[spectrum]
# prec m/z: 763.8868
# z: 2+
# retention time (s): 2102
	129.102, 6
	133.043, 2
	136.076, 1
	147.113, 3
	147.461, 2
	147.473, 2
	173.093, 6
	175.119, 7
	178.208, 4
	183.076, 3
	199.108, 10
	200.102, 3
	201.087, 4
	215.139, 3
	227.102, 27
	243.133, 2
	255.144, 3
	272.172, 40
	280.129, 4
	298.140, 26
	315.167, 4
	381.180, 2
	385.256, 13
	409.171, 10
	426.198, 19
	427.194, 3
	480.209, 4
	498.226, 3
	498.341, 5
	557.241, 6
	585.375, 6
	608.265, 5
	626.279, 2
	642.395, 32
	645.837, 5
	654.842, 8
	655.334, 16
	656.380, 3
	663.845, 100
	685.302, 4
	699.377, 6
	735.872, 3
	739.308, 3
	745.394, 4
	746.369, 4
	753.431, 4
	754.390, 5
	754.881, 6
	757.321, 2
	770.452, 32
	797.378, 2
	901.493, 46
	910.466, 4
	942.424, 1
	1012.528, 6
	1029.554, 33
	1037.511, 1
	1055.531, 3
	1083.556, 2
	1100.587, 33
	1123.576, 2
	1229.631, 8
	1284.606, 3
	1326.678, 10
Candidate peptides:
* EAPEAQMQGSLLPR (near certain)
Modifications: none
Monoisotopic mass: 1525.7559 Da
Mass error: +2.1 ppm
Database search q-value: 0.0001
Observed mass: 1525.759 Da
Labelled peaks: 173.093 (a2), 175.119 (y1), 183.076 (b2-H2O), 199.108 (PE-CO internal), 200.102 (AQ internal), 201.087 (b2), 227.102 (PE internal), 255.144 (y2-NH3), 272.172 (y2), 280.129 (b3-H2O), 298.140 (b3), 385.256 (y3), 409.171 (b4-H2O), 426.198 (PEAQ internal), 427.194 (PEAQ internal 13C), 480.209 (b5-H2O), 498.226 (b5), 498.341 (y4), 557.241 (PEAQM internal), 585.375 (y5), 608.265 (b6-H2O), 626.279 (b6), 642.395 (y6), 654.842 (y12-H2O++), 655.334 (y12-NH3++), 663.845 (y12++), 685.302 (PEAQMQ internal), 739.308 (b7-H2O), 753.431 (y7-NH3), 754.881 (precursor-H2O++), 757.321 (b7), 770.452 (y7), 901.493 (y8), 1012.528 (y9-NH3), 1029.554 (y9), 1083.556 (y10-NH3), 1100.587 (y10), 1229.631 (y11), 1326.678 (y12)

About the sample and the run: The sample: run type: standard; material: synthetic tryptic peptide pool. Acquisition: HCD on Orbitrap Fusion ETD. Source: synthetic peptides.